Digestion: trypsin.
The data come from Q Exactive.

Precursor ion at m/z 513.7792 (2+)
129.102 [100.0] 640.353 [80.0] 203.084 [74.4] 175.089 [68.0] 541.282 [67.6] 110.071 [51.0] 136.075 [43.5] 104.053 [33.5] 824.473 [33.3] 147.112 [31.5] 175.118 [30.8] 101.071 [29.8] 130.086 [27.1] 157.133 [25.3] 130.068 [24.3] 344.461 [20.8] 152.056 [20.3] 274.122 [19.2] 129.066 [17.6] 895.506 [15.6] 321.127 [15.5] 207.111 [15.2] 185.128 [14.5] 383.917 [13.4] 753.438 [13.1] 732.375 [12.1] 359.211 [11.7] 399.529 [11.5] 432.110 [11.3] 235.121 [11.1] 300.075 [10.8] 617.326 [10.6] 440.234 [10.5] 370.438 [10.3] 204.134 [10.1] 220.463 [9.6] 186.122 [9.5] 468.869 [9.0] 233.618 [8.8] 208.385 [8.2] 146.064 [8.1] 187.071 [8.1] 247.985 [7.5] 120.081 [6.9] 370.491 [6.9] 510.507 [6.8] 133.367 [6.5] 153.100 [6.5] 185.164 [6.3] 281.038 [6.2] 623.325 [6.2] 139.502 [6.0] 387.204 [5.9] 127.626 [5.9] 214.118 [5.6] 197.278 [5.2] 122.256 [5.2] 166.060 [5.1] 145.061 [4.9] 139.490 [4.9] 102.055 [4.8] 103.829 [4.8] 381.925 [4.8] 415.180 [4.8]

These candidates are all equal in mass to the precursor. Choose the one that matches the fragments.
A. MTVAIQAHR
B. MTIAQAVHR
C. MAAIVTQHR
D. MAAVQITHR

Answer: C (MAAIVTQHR).

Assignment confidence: near certain
Marked peaks: 101.071 -> immonium Q | 104.053 -> immonium M | 110.071 -> immonium H | 157.133 -> internal AI-CO | 175.089 -> a2 | 175.118 -> y1 | 185.128 -> internal AI | 203.084 -> b2 | 274.122 -> b3 | 359.211 -> a4 | 387.204 -> b4 | 440.234 -> y3 | 541.282 -> y4 | 623.325 -> y5-NH3 | 640.353 -> y5 | 753.438 -> y6 | 824.473 -> y7 | 895.506 -> y8